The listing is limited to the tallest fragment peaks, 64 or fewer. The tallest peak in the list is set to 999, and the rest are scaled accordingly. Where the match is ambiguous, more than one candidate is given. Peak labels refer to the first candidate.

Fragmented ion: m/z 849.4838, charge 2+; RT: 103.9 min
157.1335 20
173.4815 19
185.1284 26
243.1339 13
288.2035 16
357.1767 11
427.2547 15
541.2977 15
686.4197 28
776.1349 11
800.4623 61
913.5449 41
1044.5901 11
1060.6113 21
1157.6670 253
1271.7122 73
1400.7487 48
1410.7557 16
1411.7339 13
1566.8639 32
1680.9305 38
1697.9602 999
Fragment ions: y2+ at 288.2035 | y6+ at 686.4197 | y7+ at 800.4623 | y8+ at 913.5449 | y9+ at 1060.6113 | y10+ at 1157.6670 | y11+ at 1271.7122 | y12+ at 1400.7487 | b2+ at 185.1284 | b4+ at 427.2547 | b5+ at 541.2977 | b13+ at 1410.7557 | b14+ at 1566.8639 | a2+ at 157.1335 | p+ at 1697.9602 | IEN internal at 357.1767
Top candidate: AIIENPFLNGEVIRL [confident, 99%]
Modified residues: none; Formula: C78H128N20O22; Precursor error: +1.1 ppm; Explained intensity: 94%; Bonds covered: 10 of 14; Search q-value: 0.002

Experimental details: Organism(s): Homo sapiens. Sample conditions: run type: fraction series; strain: SK-N-MC expressing HLA-A*02:01; material: cells; health: Ewing sarcoma; treatment: untreated; extract: HLA class I peptides (bb7.2 immunoprecipitation); fraction: 10. Proteolytic digestion was not part of the sample preparation. Instrument: Orbitrap Fusion.